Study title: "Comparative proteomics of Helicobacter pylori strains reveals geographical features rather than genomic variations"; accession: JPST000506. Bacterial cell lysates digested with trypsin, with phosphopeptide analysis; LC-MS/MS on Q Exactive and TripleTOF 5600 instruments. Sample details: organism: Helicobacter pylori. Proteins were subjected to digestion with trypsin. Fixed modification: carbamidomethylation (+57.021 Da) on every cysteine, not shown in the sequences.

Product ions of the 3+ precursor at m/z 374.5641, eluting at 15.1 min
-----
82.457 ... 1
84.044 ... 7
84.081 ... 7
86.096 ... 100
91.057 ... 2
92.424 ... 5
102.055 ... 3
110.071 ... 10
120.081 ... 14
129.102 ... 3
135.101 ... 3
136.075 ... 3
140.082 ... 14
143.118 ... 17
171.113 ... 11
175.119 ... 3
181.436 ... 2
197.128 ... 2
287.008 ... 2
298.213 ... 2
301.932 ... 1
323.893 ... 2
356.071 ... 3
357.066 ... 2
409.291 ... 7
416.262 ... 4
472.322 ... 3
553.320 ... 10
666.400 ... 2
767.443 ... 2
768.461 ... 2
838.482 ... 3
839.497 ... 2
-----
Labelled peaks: {"Imm-Q-NH3": 84.044, "Imm-L/I": 86.096, "Imm-H": 110.071, "a2": 143.118, "b2": 171.113, "y1": 175.119, "y3": 416.262, "y4": 553.320, "y5": 666.400, "y6": 767.443, "y7": 838.482}
Peptide: LGLATLHQLR, confident
Mods: none
Formula: C50H88N16O13
Calculated mass: 1120.6717 Da
Mass error: -1.1 ppm
Explained intensity: 67%
Backbone bonds with an ion: 7 of 9
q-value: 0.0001
Order not fixed by the main ion series: L1-G2, Q8-L9